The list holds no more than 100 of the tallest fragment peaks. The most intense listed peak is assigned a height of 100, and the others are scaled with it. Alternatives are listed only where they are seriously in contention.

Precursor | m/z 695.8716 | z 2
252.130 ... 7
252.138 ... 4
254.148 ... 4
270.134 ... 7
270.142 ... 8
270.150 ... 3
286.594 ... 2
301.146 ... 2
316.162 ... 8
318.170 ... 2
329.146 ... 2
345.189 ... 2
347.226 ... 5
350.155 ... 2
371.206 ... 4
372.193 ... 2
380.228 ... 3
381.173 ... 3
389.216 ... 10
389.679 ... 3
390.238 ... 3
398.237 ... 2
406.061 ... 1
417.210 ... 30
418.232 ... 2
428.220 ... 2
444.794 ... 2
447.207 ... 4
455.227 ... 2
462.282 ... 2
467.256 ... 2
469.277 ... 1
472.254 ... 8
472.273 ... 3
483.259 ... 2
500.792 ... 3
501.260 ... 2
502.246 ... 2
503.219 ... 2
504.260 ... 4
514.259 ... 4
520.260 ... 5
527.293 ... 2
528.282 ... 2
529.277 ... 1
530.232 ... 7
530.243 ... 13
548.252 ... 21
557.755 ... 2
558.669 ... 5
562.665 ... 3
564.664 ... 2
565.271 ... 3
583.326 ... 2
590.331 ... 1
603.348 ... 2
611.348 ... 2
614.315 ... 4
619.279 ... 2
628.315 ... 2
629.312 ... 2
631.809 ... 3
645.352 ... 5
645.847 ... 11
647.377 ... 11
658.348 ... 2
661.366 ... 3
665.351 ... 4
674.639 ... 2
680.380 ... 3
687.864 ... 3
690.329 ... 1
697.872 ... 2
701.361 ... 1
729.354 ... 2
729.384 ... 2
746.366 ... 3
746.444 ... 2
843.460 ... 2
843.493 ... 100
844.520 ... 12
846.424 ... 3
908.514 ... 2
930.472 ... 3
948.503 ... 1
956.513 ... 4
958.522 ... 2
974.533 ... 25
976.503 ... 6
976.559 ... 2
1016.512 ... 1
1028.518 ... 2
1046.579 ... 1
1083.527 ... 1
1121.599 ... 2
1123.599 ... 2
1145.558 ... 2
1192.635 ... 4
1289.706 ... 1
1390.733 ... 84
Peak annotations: y(3) (347.23) | y(7) (647.38) | y(8) (746.44) | y(9) (843.49) | y(10) (974.53) | y(11) (1121.60) | y(12) (1192.64) | y(13) (1289.71) | y(13)^2 (645.35) | b(3) (270.14) | b(4) (417.21) | b(5) (548.25) | b(12) (1145.56) | y(5)-NH3 (472.27) | y(10)-H2O (956.51) | b(3)-H2O (252.14) | b(5)-H2O (530.24) | a(4) (389.22) | a(5) (520.26) | precursor (1390.73) | int(PVG) (254.15) | int(PAF) (316.16) | int(AFM) (350.16) | int(PAFM) (447.21)
First choice: TPAFMPVGTAATVK (very strong, 99%)
Theoretical neutral mass: 1389.7326 Da
Error: -2.9 ppm
Intensity explained: 62%
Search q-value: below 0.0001
Precursor neutral mass: 1389.729 Da
Order taken from the database: G8-A11, V13-K14

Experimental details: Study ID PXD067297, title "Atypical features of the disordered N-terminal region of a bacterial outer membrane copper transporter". This sample is of Caulobacter vibrioides NA1000 origin. Experimental condition: strain: NA1000; medium: PYE. Digestion enzyme: trypsin. Data were collected on timsTOF Pro.